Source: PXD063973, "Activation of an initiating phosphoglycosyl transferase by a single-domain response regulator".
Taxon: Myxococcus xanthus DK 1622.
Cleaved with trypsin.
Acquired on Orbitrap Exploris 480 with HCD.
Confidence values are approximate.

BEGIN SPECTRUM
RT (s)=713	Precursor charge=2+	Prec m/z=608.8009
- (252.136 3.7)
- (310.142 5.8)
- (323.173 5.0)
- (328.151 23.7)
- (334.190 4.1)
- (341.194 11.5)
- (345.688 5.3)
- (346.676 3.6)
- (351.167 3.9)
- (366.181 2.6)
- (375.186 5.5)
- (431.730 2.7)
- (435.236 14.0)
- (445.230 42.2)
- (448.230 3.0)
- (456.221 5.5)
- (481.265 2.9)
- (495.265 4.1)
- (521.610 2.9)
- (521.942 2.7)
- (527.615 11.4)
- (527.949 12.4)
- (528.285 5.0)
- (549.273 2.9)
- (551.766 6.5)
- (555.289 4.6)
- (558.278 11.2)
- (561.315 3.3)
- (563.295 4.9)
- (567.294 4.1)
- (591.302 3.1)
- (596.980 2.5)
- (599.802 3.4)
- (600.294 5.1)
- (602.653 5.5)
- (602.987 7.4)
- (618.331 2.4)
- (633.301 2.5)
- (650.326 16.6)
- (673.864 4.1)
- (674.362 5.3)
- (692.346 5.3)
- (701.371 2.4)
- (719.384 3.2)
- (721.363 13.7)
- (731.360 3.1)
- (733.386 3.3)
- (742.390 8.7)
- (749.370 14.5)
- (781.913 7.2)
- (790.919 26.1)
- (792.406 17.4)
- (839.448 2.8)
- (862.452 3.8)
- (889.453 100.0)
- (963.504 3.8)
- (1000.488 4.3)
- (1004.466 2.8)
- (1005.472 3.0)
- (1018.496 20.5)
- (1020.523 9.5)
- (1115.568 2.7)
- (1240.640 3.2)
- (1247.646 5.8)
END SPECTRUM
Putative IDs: {"TPEPAASQPYR": "very strong"}
Mods: none
Formula: C53H81N15O18
Calculated mass: 1215.5884 Da
Matched intensity: 53%
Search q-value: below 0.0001
Species: Myxococcus xanthus
Residues whose order the peaks leave open: P9-R11
Annotated peaks: y8 at 889.453; y8(2+) at 445.230; b3 at 328.151; y9 at 1018.496; y7 at 792.406; y5 at 650.326; y3 at 435.236; y6 at 721.363; y10(2+) at 558.278; b3-H2O at 310.142; p-NH3(2+) at 600.294; y4 at 563.295; y9-H2O at 1000.488; p-H2O(2+) at 599.802; b6-H2O at 549.273; y5-NH3 at 633.301
Further peaks fit a co-eluting peptide: NKPHVNIGTIGHVDHGK (3+, m/z 608.33): y3 at 341.194; y4 at 456.221; y5 at 555.289; y6 at 692.346; y7 at 749.370; y8 at 862.452; y9 at 963.504; y10 at 1020.523; y12 at 1247.646